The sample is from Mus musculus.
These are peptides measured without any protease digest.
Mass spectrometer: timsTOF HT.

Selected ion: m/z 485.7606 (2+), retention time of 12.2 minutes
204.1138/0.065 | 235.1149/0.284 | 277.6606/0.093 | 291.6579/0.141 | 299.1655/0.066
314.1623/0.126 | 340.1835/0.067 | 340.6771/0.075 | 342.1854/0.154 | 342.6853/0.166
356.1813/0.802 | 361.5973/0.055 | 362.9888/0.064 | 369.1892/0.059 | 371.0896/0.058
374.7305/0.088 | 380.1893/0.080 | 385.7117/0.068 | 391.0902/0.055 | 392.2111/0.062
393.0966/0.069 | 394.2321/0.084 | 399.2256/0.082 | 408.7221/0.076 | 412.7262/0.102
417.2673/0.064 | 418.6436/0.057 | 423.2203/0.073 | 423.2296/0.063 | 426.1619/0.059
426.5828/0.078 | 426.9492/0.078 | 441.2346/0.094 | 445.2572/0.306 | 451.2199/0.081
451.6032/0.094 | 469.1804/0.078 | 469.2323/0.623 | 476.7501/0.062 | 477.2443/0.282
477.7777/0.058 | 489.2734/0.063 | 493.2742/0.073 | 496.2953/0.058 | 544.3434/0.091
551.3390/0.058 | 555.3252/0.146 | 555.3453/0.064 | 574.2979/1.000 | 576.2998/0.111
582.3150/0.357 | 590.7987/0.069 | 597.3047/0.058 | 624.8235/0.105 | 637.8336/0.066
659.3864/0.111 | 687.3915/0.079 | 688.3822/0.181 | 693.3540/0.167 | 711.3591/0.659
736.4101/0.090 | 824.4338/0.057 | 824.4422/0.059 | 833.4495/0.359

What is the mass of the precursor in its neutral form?
969.507 Da, obtained as 2 × (m/z − 1.00728).

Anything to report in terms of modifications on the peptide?
No, nothing to report.

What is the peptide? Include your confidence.
HPPHIEIQ
P(correct): 99%

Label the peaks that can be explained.
235.1149,b2
291.6579,b5++
314.1623,b3-H2O
356.1813,b6++
408.7221,y7-NH3++
412.7262,b7++
441.2346,a4
445.2572,PPHI internal
451.2199,b4-H2O
469.2323,b4
476.7501,p-H2O++
477.2443,p-NH3++
493.2742,HIEI internal
574.2979,PPHIE internal
582.3150,b5
693.3540,b6-H2O
711.3591,b6
736.4101,y6
824.4422,b7
833.4495,y7